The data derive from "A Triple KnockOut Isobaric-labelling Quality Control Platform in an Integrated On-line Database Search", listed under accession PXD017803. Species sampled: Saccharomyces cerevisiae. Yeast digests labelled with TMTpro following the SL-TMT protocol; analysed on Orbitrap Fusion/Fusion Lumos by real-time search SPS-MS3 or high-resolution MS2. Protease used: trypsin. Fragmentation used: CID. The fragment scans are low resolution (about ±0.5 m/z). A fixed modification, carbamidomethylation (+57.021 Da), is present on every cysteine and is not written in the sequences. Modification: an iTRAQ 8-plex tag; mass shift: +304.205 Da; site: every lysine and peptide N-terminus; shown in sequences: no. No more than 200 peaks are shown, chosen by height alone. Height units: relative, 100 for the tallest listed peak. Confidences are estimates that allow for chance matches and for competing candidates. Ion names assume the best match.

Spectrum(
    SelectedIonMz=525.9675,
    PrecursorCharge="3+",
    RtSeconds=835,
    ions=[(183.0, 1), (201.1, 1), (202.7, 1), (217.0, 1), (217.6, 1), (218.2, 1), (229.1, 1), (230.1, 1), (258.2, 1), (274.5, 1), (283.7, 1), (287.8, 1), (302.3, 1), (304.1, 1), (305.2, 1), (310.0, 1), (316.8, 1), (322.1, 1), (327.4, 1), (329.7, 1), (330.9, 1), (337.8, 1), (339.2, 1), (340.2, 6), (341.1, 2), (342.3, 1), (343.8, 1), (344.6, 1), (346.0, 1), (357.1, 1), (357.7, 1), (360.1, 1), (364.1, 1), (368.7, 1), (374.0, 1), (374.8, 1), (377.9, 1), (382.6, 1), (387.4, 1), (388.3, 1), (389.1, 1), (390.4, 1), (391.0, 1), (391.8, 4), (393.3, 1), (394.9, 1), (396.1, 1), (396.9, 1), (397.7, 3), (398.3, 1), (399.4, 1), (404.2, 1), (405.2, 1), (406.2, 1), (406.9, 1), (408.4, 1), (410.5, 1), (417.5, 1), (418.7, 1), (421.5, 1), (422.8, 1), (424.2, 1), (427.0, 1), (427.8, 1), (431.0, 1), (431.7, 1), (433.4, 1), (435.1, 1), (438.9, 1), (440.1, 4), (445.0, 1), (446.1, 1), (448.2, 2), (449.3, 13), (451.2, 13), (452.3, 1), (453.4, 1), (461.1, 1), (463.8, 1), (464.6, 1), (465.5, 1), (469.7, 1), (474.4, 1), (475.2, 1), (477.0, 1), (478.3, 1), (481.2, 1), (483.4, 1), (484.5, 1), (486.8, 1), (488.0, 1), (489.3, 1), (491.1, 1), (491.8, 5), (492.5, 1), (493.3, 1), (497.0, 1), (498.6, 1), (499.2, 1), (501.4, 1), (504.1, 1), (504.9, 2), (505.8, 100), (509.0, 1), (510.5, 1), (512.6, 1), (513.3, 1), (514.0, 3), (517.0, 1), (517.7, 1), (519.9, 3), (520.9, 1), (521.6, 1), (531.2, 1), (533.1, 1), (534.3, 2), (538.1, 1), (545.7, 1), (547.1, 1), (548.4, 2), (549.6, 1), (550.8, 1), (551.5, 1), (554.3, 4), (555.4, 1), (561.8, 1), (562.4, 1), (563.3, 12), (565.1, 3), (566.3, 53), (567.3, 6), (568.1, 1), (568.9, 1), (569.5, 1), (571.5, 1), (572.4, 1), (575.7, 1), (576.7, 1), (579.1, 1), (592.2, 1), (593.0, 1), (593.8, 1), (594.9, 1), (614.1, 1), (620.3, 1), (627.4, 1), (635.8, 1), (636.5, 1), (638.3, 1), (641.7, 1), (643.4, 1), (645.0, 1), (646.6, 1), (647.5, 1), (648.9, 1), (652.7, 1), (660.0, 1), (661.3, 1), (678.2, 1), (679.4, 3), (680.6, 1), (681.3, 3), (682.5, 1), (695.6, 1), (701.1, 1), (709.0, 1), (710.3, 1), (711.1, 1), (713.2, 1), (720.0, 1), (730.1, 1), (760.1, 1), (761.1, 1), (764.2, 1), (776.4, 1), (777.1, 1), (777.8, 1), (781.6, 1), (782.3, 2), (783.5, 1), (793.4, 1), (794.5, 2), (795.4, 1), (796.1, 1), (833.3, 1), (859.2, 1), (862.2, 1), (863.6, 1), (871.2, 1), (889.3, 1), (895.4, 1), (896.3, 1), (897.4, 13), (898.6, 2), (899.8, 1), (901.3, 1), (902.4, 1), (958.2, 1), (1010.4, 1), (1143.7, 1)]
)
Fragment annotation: 451.2 y1, 566.3 y2, 679.4 y3, 340.2 y3++, 397.7 y4++, 681.3 b3, 782.3 b4, 391.8 b4++, 897.4 b5, 449.3 b5++, 505.8 b6++, 563.3 b7++, 554.3 b7-H2O++, 519.9 parent-H2O+++, 452.3 y1 isotope, 567.3 y2 isotope, 898.6 b5 isotope
Leading candidate: TQFTDIDK
Reliability: very strong
Molecular formula: C56[13C]14H114N16[15N]2O22 | Calculated mass: 1574.8765 Da | Mass error: +2.6 ppm | Bonds covered: 5 of 7 | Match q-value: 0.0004 | Species: Saccharomyces cerevisiae | Measured neutral mass: 1574.881 Da | Stretches of unproven order: T1-F3